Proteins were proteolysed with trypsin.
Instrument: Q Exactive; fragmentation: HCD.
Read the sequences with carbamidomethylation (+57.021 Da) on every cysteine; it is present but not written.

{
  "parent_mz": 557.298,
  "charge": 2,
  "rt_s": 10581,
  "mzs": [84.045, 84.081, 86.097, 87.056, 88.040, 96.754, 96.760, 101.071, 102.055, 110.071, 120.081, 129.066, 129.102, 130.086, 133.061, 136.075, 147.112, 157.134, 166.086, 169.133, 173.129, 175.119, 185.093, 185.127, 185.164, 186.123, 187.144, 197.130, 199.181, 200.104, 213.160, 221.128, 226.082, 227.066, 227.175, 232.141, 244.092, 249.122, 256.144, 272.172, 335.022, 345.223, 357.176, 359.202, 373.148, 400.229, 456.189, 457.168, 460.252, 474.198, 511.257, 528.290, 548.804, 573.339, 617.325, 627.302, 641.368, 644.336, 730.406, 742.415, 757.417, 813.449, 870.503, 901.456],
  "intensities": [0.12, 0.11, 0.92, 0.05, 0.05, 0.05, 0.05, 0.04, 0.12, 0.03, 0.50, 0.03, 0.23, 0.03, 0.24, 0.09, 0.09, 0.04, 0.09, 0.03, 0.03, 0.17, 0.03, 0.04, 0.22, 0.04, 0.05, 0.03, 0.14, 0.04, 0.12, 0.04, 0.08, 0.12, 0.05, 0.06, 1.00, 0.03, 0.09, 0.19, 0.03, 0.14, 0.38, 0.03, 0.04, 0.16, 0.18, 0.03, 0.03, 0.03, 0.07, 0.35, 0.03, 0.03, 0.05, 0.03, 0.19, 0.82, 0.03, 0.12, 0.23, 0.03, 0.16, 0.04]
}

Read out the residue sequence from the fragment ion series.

Given a precursor m/z of 557.298 and a charge of 2+, the neutral mass equals 1112.581 Da.

y fragments, read from the C-terminus, starting with one water and one proton (19.018):
y1 175.119: +156.101 = R
y2 232.141: +57.022 = G
y3 345.223: +113.082 = L/I
y4 460.252: +115.029 = D
y6 644.336: +184.084 = a gap that could be P + S
y7 757.417: +113.081 = L/I
y8 870.503: +113.086 = L/I
From the final y ion to the full peptide (MH+): 243.09 = a gap that could be D + Q, or E + N, or G + W

b series (read from the N-terminus; start 1.007, a proton):
b2 244.092: +243.085 = a gap that could be D + Q, or E + N, or G + W
b3 357.176: +113.084 = L/I

Partial sequence: <243.085>LL<184.084>DLGR. Leu and Ile weigh the same, so both are written L.

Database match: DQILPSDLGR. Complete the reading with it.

Gap 243.085 -> DQ (243.086)
Gap 184.084 -> PS (184.085)
Peptide mass: 1112.583 Da (calculated).

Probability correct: 99%
Assignments: immonium Q-NH3 = 84.045; immonium L/I = 86.097; a1 = 88.040; immonium Q = 101.071; y1 = 175.119; internal PS = 185.093; internal IL-CO = 199.181; b2-H2O = 226.082; b2-NH3 = 227.066; internal IL = 227.175; y2 = 232.141; b2 = 244.092; y3 = 345.223; b3 = 357.176; y4 = 460.252; y6-NH3 = 627.302; y6 = 644.336; y7 = 757.417; y8 = 870.503